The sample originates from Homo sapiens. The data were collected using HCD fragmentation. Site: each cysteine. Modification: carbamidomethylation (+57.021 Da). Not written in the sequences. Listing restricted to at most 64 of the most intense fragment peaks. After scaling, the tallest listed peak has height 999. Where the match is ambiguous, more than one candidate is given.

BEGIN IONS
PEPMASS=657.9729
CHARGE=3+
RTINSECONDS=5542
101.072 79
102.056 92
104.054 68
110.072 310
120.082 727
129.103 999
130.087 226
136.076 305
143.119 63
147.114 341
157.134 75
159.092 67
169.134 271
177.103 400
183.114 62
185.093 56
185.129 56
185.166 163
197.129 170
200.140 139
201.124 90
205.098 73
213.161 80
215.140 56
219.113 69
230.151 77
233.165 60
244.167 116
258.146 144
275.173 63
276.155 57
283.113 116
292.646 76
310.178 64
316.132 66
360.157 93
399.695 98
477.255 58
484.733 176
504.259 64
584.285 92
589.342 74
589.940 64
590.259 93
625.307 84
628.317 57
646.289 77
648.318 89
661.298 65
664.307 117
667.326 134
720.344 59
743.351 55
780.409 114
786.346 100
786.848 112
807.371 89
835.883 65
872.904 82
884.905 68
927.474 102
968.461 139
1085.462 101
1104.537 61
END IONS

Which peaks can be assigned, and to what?
101.072 (Q immonium) | 102.056 (E immonium) | 104.054 (M immonium) | 110.072 (H immonium) | 120.082 (F immonium) | 129.103 (y1-H2O) | 130.087 (y1-NH3) | 136.076 (Y immonium) | 147.114 (y1) | 177.103 (a2) | 205.098 (b2) | 258.146 (y2-NH3) | 275.173 (y2) | 477.255 (y4) | 584.285 (internal PVYSH) | 589.940 (y15^3+) | 661.298 (y11^2+) | 720.344 (y6) | 786.346 (y13^2+) | 786.848 (y13^2+ isotope) | 807.371 (y7) | 835.883 (y14^2+) | 1085.462 (y9)

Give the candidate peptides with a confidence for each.
GFPVYSHVDYSNEAMQK [99%]